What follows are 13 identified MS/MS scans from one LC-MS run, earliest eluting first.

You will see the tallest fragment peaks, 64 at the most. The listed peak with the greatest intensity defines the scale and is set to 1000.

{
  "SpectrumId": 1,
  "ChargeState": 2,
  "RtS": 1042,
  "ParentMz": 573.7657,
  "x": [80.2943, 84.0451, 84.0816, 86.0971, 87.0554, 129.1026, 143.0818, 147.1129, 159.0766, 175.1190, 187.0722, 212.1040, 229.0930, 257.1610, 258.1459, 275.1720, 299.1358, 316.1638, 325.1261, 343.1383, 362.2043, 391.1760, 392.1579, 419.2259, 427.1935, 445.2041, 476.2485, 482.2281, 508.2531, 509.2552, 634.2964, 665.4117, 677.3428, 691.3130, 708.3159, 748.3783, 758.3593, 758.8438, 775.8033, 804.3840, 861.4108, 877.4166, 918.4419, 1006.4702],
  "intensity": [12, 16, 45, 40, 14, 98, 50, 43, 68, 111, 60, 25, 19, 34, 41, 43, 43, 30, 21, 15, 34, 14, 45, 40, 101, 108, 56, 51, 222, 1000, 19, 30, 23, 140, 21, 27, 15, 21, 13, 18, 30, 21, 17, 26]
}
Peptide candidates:
  GGGGGGLGNNGSSR [strong, 90%]
Precursor error: -0.4 ppm
Intensity explained: 15%
Protein's organism: Mus musculus
Fragment ions:
691.3130,y7
175.1190,y1
86.0971,imm L/I
861.4108,y9
325.1261,b6-H2O
229.0930,b4
634.2964,y6
804.3840,y8
918.4419,y10
343.1383,b6
87.0554,a2

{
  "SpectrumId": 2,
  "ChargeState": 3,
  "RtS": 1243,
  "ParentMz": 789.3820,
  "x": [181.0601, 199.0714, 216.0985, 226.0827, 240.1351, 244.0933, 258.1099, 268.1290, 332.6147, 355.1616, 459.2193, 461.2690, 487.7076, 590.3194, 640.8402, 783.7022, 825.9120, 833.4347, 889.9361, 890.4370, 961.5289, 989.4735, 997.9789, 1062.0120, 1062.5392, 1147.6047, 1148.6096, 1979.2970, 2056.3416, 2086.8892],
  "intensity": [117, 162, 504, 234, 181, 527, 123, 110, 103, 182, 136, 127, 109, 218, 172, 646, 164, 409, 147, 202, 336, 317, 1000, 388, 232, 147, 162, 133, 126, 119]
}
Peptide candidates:
  NEKSEEEQSSASVKKDETNVK [strong, 90%]
Precursor error: -0.1 ppm
Intensity explained: 74%
Protein's organism: Mus musculus
Fragment ions:
997.9789,y18^2
783.7022,parent-NH3^3
244.0933,b2
216.0985,a2
833.4347,y7
1062.0120,y19^2
961.5289,y8
989.4735,y18-NH3^2
226.0827,b2-H2O
590.3194,y5
890.4370,y16^2+i
355.1616,b3-NH3
889.9361,y16^2
459.2193,b4
461.2690,y4
258.1099,internal EQ
487.7076,b8^2

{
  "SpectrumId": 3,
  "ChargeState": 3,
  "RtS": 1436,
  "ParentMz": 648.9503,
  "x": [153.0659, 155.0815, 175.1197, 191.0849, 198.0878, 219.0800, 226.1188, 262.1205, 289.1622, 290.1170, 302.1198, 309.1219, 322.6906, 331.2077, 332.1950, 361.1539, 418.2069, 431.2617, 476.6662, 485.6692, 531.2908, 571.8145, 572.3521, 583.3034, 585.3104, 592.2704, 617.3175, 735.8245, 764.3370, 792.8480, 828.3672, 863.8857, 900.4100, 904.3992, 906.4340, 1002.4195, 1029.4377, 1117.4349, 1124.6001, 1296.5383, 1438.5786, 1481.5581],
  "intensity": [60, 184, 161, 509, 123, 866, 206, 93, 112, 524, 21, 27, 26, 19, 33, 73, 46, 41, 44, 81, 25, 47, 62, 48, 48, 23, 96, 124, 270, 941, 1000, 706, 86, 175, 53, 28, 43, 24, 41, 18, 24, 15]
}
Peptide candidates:
  M[Oxidation]AAAGGGGGGGRYYGGGNEGGR [strong, 90%]
Precursor error: -0.1 ppm
Intensity explained: 78%
Protein's organism: Mus musculus
Fragment ions:
828.3672,y19^2
792.8480,y18^2
219.0800,b2
863.8857,y20^2
290.1170,b3
191.0849,a2
226.1188,b3-CH4SO
155.0815,b2-CH4SO
175.1197,y1
735.8245,y16^2
289.1622,y3
262.1205,a3
361.1539,b4
418.2069,y4
1029.4377,y10

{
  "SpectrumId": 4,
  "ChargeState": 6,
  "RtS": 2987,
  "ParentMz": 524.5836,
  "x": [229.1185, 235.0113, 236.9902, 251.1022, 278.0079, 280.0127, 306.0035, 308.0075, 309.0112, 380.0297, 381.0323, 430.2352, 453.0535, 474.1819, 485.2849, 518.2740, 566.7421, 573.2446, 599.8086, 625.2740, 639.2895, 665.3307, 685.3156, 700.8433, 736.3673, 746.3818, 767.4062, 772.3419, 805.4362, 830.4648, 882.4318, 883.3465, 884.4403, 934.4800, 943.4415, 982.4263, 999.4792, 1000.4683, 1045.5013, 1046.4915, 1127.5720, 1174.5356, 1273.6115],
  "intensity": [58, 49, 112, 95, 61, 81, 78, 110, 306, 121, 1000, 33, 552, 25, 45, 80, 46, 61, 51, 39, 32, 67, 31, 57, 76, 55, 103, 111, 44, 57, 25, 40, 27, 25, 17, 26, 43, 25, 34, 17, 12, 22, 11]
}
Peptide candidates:
  VTGEADVEFATHEDAVAAMAKDKANMQHR [strong, 90%]
Precursor error: -0.9 ppm
Intensity explained: 11%
Protein's organism: Mus musculus
Fragment ions:
736.3673,y13^2
665.3307,y11^2
573.2446,b6
700.8433,y12^2
599.8086,y10^2
999.4792,y8
685.3156,y5
884.4403,y7
943.4415,y17^2
1127.5720,y9

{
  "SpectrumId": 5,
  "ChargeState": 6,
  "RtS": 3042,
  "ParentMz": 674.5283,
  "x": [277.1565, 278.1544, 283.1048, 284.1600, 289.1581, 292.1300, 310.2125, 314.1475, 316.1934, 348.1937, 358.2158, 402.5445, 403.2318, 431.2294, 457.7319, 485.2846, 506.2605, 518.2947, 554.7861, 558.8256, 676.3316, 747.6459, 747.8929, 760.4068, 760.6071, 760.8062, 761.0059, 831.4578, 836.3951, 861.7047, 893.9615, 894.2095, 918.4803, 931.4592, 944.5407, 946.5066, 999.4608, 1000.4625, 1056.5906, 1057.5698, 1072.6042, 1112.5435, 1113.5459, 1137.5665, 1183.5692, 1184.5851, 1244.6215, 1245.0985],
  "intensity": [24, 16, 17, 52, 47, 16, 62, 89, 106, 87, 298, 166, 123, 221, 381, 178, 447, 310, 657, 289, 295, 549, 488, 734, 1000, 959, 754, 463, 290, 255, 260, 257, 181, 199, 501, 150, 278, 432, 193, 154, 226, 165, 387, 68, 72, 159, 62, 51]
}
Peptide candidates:
  LMLLEKDVNPGAKEETPGQRPVVTETHQLAELNEKK [strong, 90%]
Precursor error: +1.4 ppm
Intensity explained: 16%
Protein's organism: Mus musculus
Fragment ions:
944.5407,y8
831.4578,y7
518.2947,y4
358.2158,b3
1072.6042,y9
1056.5906,b9
316.1934,y5^2

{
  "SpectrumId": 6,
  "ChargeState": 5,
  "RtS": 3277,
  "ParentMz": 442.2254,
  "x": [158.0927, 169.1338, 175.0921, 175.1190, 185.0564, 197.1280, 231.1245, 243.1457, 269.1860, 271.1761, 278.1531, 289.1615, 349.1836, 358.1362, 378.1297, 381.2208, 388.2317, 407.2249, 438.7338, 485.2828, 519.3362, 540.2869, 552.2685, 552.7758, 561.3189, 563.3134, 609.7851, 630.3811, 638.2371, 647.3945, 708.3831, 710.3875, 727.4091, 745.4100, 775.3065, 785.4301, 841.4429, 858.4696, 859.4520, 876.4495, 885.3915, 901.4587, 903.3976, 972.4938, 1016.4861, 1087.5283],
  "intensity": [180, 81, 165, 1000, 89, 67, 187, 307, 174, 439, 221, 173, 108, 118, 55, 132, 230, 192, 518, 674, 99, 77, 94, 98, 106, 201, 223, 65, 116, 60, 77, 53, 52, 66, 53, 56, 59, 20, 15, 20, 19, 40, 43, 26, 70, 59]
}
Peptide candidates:
  MALKHPYFDDLDNQIKKM [strong, 90%]
Precursor error: -0.4 ppm
Intensity explained: 29%
Fragment ions:
438.7338,y7^2
609.7851,b10^2
278.1531,y2
563.3134,b5-H2O
175.0921,a2
381.2208,y6^2
358.1362,internal DNQ
519.3362,y4
552.2685,b9^2
647.3945,y5
1087.5283,y9-NH3
841.4429,b7
378.1297,internal FDD
876.4495,y7

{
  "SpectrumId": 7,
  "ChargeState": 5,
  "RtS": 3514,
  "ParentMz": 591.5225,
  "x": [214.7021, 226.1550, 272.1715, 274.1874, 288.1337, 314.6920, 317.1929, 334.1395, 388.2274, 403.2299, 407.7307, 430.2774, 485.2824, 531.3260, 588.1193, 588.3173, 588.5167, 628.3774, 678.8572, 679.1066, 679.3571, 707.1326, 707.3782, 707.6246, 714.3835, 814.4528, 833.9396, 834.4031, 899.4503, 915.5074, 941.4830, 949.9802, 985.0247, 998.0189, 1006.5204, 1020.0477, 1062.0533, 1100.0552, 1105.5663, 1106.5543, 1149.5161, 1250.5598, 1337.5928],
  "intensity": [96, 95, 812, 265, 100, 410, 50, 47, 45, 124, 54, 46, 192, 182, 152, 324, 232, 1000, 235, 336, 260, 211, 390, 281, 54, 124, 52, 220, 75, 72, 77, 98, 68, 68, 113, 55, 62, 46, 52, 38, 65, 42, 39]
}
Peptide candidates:
  KIVDQIRPDRQTLMWSATWPKEVR [strong, 90%]
Precursor error: +0.2 ppm
Intensity explained: 42%
Fragment ions:
628.3774,y5
314.6920,y5^2
588.3173,parent-NH3^5+i
274.1874,y2
588.5167,parent-NH3^5+2i
531.3260,y4
588.1193,parent-NH3^5
403.2299,y3
814.4528,y6
915.5074,y7
1062.0533,b18-NH3^2
1020.0477,b17^2
407.7307,y6^2

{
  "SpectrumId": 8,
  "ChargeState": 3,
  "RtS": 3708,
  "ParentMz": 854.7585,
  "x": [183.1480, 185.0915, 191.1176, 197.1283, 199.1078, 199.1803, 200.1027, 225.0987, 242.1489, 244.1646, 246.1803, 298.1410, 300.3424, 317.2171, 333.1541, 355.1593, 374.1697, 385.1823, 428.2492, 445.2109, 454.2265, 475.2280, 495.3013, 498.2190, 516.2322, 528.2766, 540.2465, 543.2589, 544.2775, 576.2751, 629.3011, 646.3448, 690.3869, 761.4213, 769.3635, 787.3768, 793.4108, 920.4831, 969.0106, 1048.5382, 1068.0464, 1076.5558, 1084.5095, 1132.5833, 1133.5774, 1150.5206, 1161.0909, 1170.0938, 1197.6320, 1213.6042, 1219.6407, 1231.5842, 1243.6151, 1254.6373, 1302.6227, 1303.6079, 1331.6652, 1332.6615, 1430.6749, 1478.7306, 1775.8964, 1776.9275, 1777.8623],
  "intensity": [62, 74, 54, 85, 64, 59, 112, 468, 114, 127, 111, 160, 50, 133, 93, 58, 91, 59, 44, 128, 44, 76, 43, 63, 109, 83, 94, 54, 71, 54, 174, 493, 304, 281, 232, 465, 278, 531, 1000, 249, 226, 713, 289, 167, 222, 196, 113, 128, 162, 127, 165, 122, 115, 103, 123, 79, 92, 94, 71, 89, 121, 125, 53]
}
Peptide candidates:
  HSGSFLSAPAEFAQENKAPFEAVK [strong, 90%]
Precursor error: -0.5 ppm
Intensity explained: 41%
Protein's organism: Mus musculus
Fragment ions:
225.0987,b2
787.3768,b8
690.3869,y6
1084.5095,b11
761.4213,y7
769.3635,b8-H2O
1133.5774,y10+i
1150.5206,b22-NH3^2
629.3011,b6
1132.5833,y10
298.1410,internal PAE
317.2171,y3
445.2109,internal PAEF
1302.6227,b13
1231.5842,b12
1775.8964,y16
1243.6151,y11-NH3
1161.0909,y22-NH3^2
246.1803,y2
374.1697,internal PFE
544.2775,internal PFEAV
1430.6749,b14
498.2190,b5-H2O
385.1823,b8-H2O^2
428.2492,y4-H2O

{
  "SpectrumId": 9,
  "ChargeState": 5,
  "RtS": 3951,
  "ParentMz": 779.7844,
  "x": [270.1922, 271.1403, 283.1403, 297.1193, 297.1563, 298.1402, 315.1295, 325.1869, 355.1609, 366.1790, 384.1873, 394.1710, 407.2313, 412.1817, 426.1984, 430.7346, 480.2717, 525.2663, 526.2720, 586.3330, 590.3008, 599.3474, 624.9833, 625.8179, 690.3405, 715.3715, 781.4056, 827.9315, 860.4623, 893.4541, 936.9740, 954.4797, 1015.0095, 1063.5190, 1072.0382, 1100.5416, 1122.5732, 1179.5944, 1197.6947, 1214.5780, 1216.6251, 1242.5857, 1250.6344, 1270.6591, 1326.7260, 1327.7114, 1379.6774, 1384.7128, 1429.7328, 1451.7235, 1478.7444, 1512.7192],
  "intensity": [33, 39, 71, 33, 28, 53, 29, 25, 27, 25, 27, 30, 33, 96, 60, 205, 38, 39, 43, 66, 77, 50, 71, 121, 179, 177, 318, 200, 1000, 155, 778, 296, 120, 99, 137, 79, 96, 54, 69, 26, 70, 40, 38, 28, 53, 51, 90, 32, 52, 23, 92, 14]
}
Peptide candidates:
  GGPAEGQLQENDRVAMVNGVSMDNVEHAFAVQQLRK [strong, 90%]
Precursor error: -1.2 ppm
Intensity explained: 38%
Protein's organism: Mus musculus
Fragment ions:
936.9740,y16^2
827.9315,y14^2
893.4541,y15^2
1072.0382,y19^2
1015.0095,y18^2
1063.5190,y19-NH3^2
412.1817,b5
624.9833,y16^3
283.1403,b4
1197.6947,y10
298.1402,internal PAE
1326.7260,y11
599.3474,y10^2
271.1403,internal VNG
297.1193,internal EGQ-H2O
394.1710,b5-H2O
315.1295,internal EGQ
384.1873,a5
355.1609,internal GPAE
366.1790,internal VEH

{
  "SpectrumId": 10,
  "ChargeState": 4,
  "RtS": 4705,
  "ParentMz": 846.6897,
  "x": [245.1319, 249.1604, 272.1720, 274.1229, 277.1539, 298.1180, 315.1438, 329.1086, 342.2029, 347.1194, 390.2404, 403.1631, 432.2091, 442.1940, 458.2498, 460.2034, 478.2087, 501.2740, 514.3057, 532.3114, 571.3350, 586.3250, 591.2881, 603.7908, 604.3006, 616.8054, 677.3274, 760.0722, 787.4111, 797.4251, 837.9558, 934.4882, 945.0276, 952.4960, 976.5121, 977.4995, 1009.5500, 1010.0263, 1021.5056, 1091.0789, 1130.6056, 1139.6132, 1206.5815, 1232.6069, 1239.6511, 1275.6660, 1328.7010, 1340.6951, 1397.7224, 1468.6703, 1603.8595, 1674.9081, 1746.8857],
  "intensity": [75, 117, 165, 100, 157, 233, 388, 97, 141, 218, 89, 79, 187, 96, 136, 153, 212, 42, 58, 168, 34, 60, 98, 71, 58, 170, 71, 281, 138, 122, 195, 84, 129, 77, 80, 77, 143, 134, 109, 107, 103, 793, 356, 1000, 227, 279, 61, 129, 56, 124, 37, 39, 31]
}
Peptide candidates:
  WQYLLMAAEPYETIAFKVPSREIDKAEGK [very strong, 99%]
Precursor error: +0.8 ppm
Intensity explained: 51%
Protein's organism: Mus musculus
Fragment ions:
1139.6132,y20^2
315.1438,b2
760.0722,y20^3
298.1180,b2-NH3
1239.6511,y22^2
478.2087,b3
837.9558,y15^2
532.3114,y5
277.1539,internal YL
460.2034,b3-H2O
1009.5500,y18^2
1340.6951,y24^2
945.0276,y17^2
249.1604,internal YL-CO
1091.0789,y19^2
1130.6056,y20-H2O^2
274.1229,internal MAA
591.2881,b4
390.2404,internal YLL
403.1631,internal MAAE
977.4995,b8
245.1319,internal LM
1328.7010,y12
604.3006,internal PYETI
514.3057,y5-H2O
1674.9081,y15
1603.8595,y14
Probably mixed in: SGSDLPNSFSEIWPR, charge 2, m/z 846.40; its peaks: y2 272.1720, b4 347.1194, y3 458.2498, y4 571.3350, y6 787.4111, y8 1021.5056, y10 1232.6069

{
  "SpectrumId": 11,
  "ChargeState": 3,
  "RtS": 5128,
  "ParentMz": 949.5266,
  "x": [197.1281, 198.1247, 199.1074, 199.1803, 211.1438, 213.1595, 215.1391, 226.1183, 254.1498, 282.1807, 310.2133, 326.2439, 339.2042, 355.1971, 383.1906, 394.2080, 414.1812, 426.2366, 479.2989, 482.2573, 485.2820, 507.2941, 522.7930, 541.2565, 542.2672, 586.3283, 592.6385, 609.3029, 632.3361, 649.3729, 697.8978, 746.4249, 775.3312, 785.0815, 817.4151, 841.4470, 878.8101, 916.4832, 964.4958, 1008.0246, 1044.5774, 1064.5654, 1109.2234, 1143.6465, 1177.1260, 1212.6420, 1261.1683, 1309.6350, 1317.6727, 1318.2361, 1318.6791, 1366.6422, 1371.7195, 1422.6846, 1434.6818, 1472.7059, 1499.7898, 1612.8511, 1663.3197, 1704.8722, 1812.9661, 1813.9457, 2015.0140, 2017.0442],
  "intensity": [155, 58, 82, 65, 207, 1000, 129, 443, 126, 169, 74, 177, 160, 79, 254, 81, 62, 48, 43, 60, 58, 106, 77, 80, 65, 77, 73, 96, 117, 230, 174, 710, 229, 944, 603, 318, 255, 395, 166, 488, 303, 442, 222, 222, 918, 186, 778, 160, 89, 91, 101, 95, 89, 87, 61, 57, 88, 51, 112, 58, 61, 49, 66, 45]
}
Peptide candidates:
  LVLPAPQISDAELQEVVKVGQASEVAR [very strong, 99%]
Precursor error: +1.1 ppm
Intensity explained: 57%
Fragment ions:
213.1595,b2
1177.1260,y22^2
1261.1683,y24^2
817.4151,y8
1008.0246,y19^2
226.1183,internal PQ
1064.5654,y20^2
916.4832,y9
1044.5774,y10
878.8101,y25^3
1143.6465,y11
211.1438,internal LP
1212.6420,y23^2
326.2439,b3
282.1807,internal LPA
964.4958,y18^2
339.2042,internal PQI
632.3361,y6
507.2941,internal PAPQI
394.2080,internal PAPQ
522.7930,y10^2
310.2133,internal VLP
1812.9661,y17
198.1247,internal PQ-CO
426.2366,internal PQIS

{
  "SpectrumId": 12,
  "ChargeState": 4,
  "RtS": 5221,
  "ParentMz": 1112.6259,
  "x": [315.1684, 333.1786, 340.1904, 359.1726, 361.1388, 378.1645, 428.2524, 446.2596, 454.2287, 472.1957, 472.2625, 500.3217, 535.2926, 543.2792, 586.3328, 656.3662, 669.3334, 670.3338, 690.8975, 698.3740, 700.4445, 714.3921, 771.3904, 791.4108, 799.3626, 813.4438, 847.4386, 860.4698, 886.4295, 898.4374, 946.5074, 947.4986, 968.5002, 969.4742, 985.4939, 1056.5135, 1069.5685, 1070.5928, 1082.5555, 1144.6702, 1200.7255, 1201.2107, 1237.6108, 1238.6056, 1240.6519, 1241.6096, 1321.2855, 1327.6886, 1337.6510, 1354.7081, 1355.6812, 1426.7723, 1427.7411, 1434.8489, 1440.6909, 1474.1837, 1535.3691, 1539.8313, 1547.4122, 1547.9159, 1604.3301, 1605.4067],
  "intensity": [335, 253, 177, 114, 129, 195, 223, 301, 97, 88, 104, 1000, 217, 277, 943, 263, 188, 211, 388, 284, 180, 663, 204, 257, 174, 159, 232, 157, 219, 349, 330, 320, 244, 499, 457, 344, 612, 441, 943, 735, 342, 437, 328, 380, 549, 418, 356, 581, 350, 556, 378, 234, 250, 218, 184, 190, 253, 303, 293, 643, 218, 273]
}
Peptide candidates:
  GKEIDIDDVAAINPELLQLLPLRPKDSLPLQENVTVPKQK [strong, 90%]
Precursor error: +0.2 ppm
Intensity explained: 36%
Protein's organism: Mus musculus
Fragment ions:
500.3217,y4
1547.9159,y27^2+i
1354.7081,b13
1240.6519,b12
985.4939,b9
690.8975,y12^2
1321.2855,y23^2
1337.6510,b13-NH3
1056.5135,b10
1200.7255,y21^2
315.1684,b3
1547.4122,y27^2
543.2792,b5
656.3662,b6
847.4386,b16^2
428.2524,b4
886.4295,b8
771.3904,b7
669.3334,b13-NH3^2
700.4445,y6
340.1904,internal PEL

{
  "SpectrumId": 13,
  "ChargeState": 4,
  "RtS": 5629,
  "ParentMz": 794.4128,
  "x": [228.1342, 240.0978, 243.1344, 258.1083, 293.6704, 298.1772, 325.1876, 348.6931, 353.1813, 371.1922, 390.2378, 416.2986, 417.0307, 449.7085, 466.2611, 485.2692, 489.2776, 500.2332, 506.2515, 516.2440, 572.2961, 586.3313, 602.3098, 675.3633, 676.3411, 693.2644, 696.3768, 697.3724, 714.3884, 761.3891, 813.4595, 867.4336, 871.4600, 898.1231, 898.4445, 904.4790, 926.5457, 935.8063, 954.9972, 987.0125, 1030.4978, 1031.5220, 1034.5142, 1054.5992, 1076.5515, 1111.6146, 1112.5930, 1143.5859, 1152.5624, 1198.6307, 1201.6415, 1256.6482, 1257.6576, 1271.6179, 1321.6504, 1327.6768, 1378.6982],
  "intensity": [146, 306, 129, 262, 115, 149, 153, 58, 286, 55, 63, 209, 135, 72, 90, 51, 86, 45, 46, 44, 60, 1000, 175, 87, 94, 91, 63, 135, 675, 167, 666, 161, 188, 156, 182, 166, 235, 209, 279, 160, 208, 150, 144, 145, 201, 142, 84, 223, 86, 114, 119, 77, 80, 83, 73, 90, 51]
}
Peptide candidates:
  EQILEEFSKVTEGLTDVILYHQPDDKK [strong, 90%]
Precursor error: +2.8 ppm
Intensity explained: 23%
Protein's organism: Mus musculus
Fragment ions:
240.0978,b2-H2O
353.1813,b3-H2O
258.1083,b2
1143.5859,y9
1030.4978,y8
871.4600,y15^2
602.3098,y5
867.4336,y7
466.2611,b4-H2O
1257.6576,y10+i
1256.6482,y10
390.2378,y3
572.2961,y9^2
371.1922,b3

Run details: Sample origin: Mus musculus. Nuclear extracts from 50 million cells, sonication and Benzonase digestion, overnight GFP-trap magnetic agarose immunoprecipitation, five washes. Sample conditions: material: nuclear extract; extract: GFP-trap immunoprecipitate. Proteolysis was carried out with trypsin. Fragmentation by HCD; spectra measured on Q Exactive HF-X.